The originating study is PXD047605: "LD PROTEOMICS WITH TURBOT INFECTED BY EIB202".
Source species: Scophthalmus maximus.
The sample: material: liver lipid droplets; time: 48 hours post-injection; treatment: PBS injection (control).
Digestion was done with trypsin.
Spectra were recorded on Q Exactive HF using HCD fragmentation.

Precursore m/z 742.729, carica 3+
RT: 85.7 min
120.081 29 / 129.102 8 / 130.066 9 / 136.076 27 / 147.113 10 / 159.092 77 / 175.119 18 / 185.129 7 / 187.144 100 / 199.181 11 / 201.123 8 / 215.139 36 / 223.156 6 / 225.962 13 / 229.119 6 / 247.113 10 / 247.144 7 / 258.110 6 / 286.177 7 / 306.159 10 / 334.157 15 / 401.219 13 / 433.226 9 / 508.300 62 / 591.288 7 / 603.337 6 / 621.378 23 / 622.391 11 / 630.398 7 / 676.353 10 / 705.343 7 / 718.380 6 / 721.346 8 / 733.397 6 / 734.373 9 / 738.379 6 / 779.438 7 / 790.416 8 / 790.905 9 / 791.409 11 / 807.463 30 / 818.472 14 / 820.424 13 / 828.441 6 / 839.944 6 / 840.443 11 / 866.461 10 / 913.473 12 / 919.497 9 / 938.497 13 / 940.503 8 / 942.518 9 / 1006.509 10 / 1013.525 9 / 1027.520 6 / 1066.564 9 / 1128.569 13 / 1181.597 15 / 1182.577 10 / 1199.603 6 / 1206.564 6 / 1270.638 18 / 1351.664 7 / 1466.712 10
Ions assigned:
120.08  imm(F)
159.09  imm(W)
175.12  y_1+
187.14  a_2+
201.12  internal-LD-CO
215.14  b_2+
229.12  internal-LD
247.14  internal-FV
306.16  internal-WF-CO
334.16  internal-WF
401.22  b_3+
433.23  internal-WFV
508.30  y_4+
591.29  y_9++
621.38  y_5+
676.35  y_11++
790.42  y_13++
807.46  y_6+
839.94  y_14++
840.44  y_14++ isotope
913.47  y_15++
938.50  y_7+
1006.51  y_16++
1066.56  y_8+
1181.60  y_9+
1270.64  b_11-H2O+
1466.71  y_12+
Peptide call: TLWFVLDGIDQMWLPVHR
Match confidence: 0.90
Modified residues: none; Chemical formula: C106H156N26O25S; Share of listed intensity explained: 63%; Backbone bonds with an ion: 13 of 17